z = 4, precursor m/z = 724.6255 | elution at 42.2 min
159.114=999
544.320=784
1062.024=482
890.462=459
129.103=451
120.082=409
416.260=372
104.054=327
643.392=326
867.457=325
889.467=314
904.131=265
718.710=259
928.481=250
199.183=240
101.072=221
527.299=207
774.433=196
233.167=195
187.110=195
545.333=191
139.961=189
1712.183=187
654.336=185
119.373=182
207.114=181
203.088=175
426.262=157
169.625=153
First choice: SVELEM[Oxidation]FLEKGDKEELLDMVQGIAR (strong, 90%)
Elemental formula: C125H207N31O43S2
Calculated mass: 2894.4405 Da
Mass error: +11.2 ppm
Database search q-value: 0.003
Species: Acididesulfobacillus acetoxydans
Precursor neutral mass: 2894.473 Da
Residues the ladder does not order: S1-V2, E3-L17, G22-R25
Peak labels: Imm-Q at 101.072; Imm-M at 104.054; Imm-F at 120.082; a2 at 159.114; b2 at 187.110; y4 at 416.260; y5-17 at 527.299; y5 at 544.320; y6 at 643.392; y7 at 774.433; y8 at 889.467

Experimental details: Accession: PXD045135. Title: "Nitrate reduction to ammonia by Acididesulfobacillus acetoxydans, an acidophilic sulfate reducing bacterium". The sample comes from Acididesulfobacillus acetoxydans. Conditions of this sample: strain: DSM 29876; material: cells; medium: anoxic basal medium with glycerol and yeast extract; time: mid-exponential phase; treatment: nitrate as electron acceptor (20 mM nitrate). Protease for the digest: trypsin. Acquisition details: instrument Orbitrap Exploris 480, fragmentation HCD.